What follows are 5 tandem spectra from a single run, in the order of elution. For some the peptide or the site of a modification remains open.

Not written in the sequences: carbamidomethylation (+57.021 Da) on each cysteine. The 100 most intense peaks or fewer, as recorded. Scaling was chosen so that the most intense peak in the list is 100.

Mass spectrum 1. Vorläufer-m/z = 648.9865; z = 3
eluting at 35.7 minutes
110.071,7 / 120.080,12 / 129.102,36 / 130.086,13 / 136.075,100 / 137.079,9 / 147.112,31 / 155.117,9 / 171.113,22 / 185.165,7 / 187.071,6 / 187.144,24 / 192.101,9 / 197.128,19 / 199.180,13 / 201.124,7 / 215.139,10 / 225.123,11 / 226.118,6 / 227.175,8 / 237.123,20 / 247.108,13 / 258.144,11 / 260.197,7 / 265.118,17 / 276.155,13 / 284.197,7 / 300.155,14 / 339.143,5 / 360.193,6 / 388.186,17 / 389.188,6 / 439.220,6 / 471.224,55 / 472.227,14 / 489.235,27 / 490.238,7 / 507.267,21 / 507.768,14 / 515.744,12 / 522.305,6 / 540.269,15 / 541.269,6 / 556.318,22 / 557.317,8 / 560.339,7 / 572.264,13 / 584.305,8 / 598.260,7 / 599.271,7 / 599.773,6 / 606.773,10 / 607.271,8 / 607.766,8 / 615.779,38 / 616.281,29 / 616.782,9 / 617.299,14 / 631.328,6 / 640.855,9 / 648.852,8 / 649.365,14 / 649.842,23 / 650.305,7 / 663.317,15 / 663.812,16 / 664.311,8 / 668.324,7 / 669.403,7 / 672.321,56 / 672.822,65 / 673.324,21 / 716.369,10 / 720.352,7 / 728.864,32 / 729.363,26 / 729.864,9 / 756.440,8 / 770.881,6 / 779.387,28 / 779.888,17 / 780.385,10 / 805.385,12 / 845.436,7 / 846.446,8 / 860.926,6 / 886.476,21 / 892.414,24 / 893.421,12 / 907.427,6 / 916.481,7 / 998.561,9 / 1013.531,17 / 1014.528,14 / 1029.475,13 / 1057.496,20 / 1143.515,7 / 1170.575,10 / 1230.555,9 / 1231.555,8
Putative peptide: [Glu->pyro-Glu]-ELYTIISNHSHQTYEK
Match probability: 75%
Runners-up: anything else, 25%
Annotated peaks: 147.112 = y1+, 276.155 = y2+, 439.220 = y3+, 540.269 = y4+, 668.324 = y5+, 805.385 = y6+, 892.414 = y7+, 1029.475 = y8+, 1143.515 = y9+, 572.264 = y9++, 1230.555 = y10+, 615.779 = y10++, 672.321 = y11++, 728.864 = y12++, 779.387 = y13++, 860.926 = y14++, 225.123 = b2+, 388.186 = b3+, 489.235 = b4+, 916.481 = b8+, 129.102 = y1-H2O+, 130.086 = y1-NH3+, 258.144 = y2-H2O+, 606.773 = y10-H2O++, 663.317 = y11-H2O++, 663.812 = y11-NH3++, 720.352 = y12-NH3++, 770.881 = y13-NH3++, 471.224 = b4-H2O+, 584.305 = b5-H2O+, 197.128 = a2+, 360.193 = a3+, 187.144 = int(TI-CO), 199.180 = int(II-CO), 201.124 = int(IS), 215.139 = int(TI), 227.175 = int(II), 237.123 = int(YT-CO), 247.108 = int(YT-H2O), 265.118 = int(YT), 339.143 = int(SNH), 110.071 = H immonium, 136.075 = Y immonium, 137.079 = Y immonium 13C, 389.188 = b3+ 13C, 472.227 = b4-H2O+ 13C, 490.238 = b4+ 13C, 541.269 = y4+ 13C, 607.271 = y10-H2O++ 13C, 616.281 = y10++ 13C, 616.782 = y10++ 13C2, 664.311 = y11-NH3++ 13C, 672.822 = y11++ 13C, 673.324 = y11++ 13C2, 729.363 = y12++ 13C, 729.864 = y12++ 13C2, 779.888 = y13++ 13C, 780.385 = y13++ 13C2, 893.421 = y7+ 13C, 1231.555 = y10+ 13C

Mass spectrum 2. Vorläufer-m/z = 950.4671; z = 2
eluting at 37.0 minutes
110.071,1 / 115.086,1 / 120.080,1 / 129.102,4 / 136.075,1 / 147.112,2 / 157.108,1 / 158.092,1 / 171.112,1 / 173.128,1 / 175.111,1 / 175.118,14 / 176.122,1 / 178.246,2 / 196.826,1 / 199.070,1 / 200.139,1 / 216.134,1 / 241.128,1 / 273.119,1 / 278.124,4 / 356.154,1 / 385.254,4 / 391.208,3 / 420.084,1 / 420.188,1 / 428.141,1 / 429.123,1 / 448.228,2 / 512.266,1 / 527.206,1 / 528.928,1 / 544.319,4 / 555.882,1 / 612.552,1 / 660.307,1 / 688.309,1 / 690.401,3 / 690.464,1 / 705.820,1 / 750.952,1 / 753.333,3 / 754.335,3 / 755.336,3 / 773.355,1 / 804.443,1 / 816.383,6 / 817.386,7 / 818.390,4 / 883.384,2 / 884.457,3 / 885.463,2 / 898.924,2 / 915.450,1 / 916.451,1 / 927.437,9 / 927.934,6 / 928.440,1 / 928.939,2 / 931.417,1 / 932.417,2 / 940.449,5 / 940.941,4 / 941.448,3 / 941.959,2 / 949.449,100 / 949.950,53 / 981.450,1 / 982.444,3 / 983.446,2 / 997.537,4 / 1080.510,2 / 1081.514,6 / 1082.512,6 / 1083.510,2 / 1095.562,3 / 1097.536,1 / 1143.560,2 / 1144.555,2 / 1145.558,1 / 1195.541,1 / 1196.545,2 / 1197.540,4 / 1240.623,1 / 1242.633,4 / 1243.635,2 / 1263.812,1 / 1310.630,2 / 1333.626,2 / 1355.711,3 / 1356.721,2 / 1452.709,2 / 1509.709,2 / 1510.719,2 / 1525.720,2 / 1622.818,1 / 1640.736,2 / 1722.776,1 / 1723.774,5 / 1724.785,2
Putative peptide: [Delta:H(2)C(2)]-HNIGPDQDIPAGDVGVGGR
Match probability: 90%
Annotated peaks: 175.118 = y1+, 544.319 = y6+, 884.457 = y10+, 997.537 = y11+, 1240.623 = y13+, 1452.709 = y15+, 1509.709 = y16+, 1622.818 = y17+, 278.124 = b2+, 391.208 = b3+, 448.228 = b4+, 660.307 = b6+, 157.108 = y1-H2O+, 158.092 = y1-NH3+, 110.071 = H immonium, 176.122 = y1+ 13C, 885.463 = y10+ 13C, 1510.719 = y16+ 13C

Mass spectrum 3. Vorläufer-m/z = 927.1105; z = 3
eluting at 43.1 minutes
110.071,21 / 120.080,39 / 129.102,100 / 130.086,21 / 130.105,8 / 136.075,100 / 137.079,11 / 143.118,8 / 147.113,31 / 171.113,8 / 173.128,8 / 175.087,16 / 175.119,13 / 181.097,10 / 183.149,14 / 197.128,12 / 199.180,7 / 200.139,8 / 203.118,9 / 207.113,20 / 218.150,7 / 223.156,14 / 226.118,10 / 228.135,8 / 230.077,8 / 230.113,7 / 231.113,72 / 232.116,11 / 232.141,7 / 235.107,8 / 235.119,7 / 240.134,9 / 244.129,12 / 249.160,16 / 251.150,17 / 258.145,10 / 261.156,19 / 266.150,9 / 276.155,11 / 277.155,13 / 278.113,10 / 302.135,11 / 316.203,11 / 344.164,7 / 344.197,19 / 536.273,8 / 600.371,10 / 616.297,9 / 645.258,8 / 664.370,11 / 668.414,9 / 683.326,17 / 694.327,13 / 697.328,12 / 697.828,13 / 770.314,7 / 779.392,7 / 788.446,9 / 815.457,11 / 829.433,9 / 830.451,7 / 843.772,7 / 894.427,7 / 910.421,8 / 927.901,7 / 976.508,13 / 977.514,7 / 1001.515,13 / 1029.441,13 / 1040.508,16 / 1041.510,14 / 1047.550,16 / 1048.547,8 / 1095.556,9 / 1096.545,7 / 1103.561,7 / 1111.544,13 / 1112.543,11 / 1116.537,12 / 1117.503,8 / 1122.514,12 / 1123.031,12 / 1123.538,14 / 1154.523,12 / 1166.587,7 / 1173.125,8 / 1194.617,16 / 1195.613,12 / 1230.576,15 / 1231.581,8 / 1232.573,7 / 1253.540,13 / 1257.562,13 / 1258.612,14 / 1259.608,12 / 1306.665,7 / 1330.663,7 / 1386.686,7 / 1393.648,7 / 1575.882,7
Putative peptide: [Acetyl]-FGIKPVMGEDNYQFAFNDKM[Oxidation]IEK
Match probability: 35%
Runners-up: anything else, 65%
Annotated peaks: 147.113 = y1+, 276.155 = y2+, 536.273 = y4+, 664.370 = y5+, 779.392 = y6+, 1040.508 = y8+, 1111.544 = y9+, 1258.612 = y10+, 1386.686 = y11+, 815.457 = b7+, 1001.515 = b9+, 1116.537 = b10+, 1230.576 = b11+, 1393.648 = b12+, 697.328 = b12++, 1122.514 = b19++, 129.102 = y1-H2O+, 130.086 = y1-NH3+, 258.145 = y2-H2O+, 600.371 = y5-CH4SO+, 976.508 = y8-CH4SO+, 1047.550 = y9-CH4SO+, 1194.617 = y10-CH4SO+, 120.080 = F immonium, 136.075 = Y immonium, 130.105 = y1-H2O+ 13C, 137.079 = Y immonium 13C, 697.828 = b12++ 13C, 977.514 = y8-CH4SO+ 13C, 1041.510 = y8+ 13C, 1048.547 = y9-CH4SO+ 13C, 1112.543 = y9+ 13C, 1195.613 = y10-CH4SO+ 13C, 1231.581 = b11+ 13C, 1259.608 = y10+ 13C

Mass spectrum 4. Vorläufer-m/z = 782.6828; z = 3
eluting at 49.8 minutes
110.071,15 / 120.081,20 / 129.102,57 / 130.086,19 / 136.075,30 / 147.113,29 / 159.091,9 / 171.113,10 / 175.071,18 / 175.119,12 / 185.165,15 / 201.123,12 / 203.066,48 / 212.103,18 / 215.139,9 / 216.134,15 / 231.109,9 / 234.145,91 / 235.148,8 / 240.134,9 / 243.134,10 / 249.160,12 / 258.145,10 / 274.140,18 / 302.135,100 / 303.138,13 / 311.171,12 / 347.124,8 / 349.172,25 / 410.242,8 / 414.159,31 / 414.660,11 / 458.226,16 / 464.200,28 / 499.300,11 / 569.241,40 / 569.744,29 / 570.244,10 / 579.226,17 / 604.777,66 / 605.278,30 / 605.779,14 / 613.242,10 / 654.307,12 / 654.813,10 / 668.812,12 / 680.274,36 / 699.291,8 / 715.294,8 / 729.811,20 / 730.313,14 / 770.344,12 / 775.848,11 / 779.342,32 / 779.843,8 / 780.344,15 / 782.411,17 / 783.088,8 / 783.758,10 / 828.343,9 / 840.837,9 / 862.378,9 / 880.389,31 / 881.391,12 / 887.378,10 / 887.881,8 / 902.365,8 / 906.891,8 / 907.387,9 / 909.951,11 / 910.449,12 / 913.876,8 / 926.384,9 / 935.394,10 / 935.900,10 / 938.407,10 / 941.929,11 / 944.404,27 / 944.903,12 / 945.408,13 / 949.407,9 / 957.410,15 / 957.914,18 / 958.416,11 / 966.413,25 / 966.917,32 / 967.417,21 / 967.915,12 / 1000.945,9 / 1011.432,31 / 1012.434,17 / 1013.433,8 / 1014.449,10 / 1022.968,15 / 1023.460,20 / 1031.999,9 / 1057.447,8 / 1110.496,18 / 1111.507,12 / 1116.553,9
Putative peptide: SDVLGTTDVPNVVMTVTDDDSK with a calcium ion in place of two protons (+37.947 Da) (unlocalised)
Match probability: 90%
Annotated peaks: 147.113 = y1+, 234.145 = y2+, 349.172 = y3+, 464.200 = y4+, 579.226 = y5+, 680.274 = y6+, 779.342 = y7+, 880.389 = y8+, 1011.432 = y9+, 1110.496 = y10+, 887.378 = y16++, 966.413 = y18++, 203.066 = b2+, 302.135 = b3+, 926.384 = b9+, 129.102 = y1-H2O+, 130.086 = y1-NH3+, 216.134 = y2-H2O+, 862.378 = y8-H2O+, 828.343 = y15-NH3++, 957.410 = y18-H2O++, 1014.449 = y19-NH3++, 175.071 = a2+, 274.140 = a3+, 171.113 = int(LG), 201.123 = int(TV), 212.103 = int(PN), 311.171 = int(VPN), 410.242 = int(VPNV), 235.148 = y2+ 13C, 303.138 = b3+ 13C, 780.344 = y7+ 13C, 881.391 = y8+ 13C, 887.881 = y16++ 13C, 957.914 = y18-H2O++ 13C, 958.416 = y18-H2O++ 13C2, 966.917 = y18++ 13C, 967.417 = y18++ 13C2, 967.915 = y18++ 13C3, 1012.434 = y9+ 13C, 1013.433 = y9+ 13C2, 1111.507 = y10+ 13C

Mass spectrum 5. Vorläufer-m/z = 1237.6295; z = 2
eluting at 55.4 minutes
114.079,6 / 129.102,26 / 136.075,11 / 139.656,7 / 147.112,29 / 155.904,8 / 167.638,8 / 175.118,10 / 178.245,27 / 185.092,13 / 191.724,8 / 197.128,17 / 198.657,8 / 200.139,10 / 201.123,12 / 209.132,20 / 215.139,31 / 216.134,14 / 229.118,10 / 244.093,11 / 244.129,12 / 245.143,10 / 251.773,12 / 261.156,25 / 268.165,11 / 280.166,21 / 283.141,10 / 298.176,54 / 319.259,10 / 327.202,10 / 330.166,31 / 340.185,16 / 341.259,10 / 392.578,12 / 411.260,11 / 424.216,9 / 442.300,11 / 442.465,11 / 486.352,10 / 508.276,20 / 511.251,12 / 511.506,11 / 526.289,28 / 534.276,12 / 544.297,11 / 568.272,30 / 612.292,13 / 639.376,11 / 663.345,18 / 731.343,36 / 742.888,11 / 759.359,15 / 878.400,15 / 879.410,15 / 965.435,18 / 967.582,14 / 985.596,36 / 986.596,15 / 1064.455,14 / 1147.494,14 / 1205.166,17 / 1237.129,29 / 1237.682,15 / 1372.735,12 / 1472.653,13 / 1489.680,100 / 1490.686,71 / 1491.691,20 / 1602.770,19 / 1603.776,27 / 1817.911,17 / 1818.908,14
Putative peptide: LTTIDLSKLPE[Methyl]LEEFYGSYNK
Match probability: 30%
Runners-up: LTTIDLSKLPELE[Methyl]EFYGSYNK, 30%; LTTIDLSKLPELEE[Methyl]FYGSYNK, 30%
The peaks do not settle the modification site.
Annotated peaks for the first candidate: 147.112 = y1+, 261.156 = y2+, 424.216 = y3+, 511.251 = y4+, 568.272 = y5+, 731.343 = y6+, 878.400 = y7+, 1489.680 = y12+, 1602.770 = y13+, 1817.911 = y15+, 215.139 = b2+, 544.297 = b5+, 985.596 = b9+, 129.102 = y1-H2O+, 244.129 = y2-NH3+, 1472.653 = y12-NH3+, 197.128 = b2-H2O+, 298.176 = b3-H2O+, 411.260 = b4-H2O+, 526.289 = b5-H2O+, 639.376 = b6-H2O+, 967.582 = b9-H2O+, 201.123 = int(LS), 216.134 = int(SK), 229.118 = int(ID), 330.166 = int(TID), 442.300 = int(LSKL), 612.292 = int(PE[Methyl]LEE), 759.359 = int(PE[Methyl]LEEF), 136.075 = Y immonium, 879.410 = y7+ 13C, 986.596 = b9+ 13C, 1490.686 = y12+ 13C, 1491.691 = y12+ 13C2, 1603.776 = y13+ 13C, 1818.908 = y15+ 13C

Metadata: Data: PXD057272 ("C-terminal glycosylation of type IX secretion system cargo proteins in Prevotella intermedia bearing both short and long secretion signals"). Derived from Prevotella intermedia ATCC 25611 = DSM 20706. Sample conditions: strain: ATCC 25611; medium: brain-heart infusion and tryptic soy broth with hemin, vitamin K and cysteine; time: 24 h growth. Proteins were proteolysed with trypsin. Source instrument: Orbitrap Fusion Lumos.